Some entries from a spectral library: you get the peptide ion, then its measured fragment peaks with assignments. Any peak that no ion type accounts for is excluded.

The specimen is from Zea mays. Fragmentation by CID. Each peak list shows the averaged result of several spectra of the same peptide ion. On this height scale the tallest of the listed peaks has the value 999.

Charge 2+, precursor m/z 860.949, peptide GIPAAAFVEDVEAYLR
[
mass 1382.678 | I 50 | assignment y12+
mass 1311.644 | I 98 | assignment y11+
mass 1240.605 | I 151 | assignment y10+
mass 1093.538 | I 213 | assignment y9+
mass 994.472 | I 322 | assignment y8+
mass 865.430 | I 126 | assignment y7+
mass 775.885 | I 999 | assignment y14++
mass 766.881 | I 60 | assignment y14-H2O++
mass 750.404 | I 89 | assignment y6+
mass 727.402 | I 77 | assignment b8+
mass 651.336 | I 96 | assignment y5+
mass 628.334 | I 86 | assignment b7+
mass 557.298 | I 91 | assignment int. PAAAFV
mass 522.294 | I 78 | assignment y4+
mass 481.269 | I 101 | assignment b6+
mass 458.232 | I 123 | assignment int. PAAAF
mass 451.259 | I 51 | assignment y3+
mass 410.233 | I 98 | assignment b5+
mass 311.165 | I 101 | assignment int. PAAA
mass 240.129 | I 73 | assignment int. PAA
]
Confidence: 0.99

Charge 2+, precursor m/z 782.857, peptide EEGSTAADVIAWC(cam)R
[
mass 1162.559 | I 314 | assignment y10+
mass 1061.503 | I 543 | assignment y9+
mass 990.467 | I 999 | assignment y8+
mass 955.414 | I 125 | assignment b10-H2O+
mass 919.432 | I 992 | assignment y7+
mass 842.344 | I 370 | assignment b9-H2O+
mass 761.279 | I 99 | assignment b8+
mass 705.340 | I 535 | assignment y5+
mass 592.256 | I 965 | assignment y4+
mass 557.205 | I 322 | assignment b6-H2O+
mass 521.221 | I 265 | assignment y3+
mass 335.141 | I 328 | assignment y2+
]
Confidence: 0.99